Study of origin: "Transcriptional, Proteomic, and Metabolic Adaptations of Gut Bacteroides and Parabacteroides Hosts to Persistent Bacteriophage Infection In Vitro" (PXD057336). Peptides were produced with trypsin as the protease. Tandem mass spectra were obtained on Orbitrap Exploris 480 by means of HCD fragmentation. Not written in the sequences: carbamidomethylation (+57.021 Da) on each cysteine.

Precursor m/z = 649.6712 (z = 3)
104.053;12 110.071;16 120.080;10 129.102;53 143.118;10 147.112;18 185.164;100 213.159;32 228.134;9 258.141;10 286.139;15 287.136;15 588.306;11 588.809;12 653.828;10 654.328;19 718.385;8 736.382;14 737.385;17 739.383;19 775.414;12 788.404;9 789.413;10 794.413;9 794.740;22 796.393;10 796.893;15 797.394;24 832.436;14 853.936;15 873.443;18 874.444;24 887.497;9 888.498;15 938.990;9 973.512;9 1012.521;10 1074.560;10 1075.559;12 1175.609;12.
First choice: AQVTLSDGTTVWLNANTR [0.60]; anything else [0.40]
Observed mass: 1945.992 Da
Labelled peaks:
874.444	y7
1175.609	y10
588.809	y10^2 M+1
1075.559	y9 M+1
588.306	y10^2
1074.560	y9
973.512	y8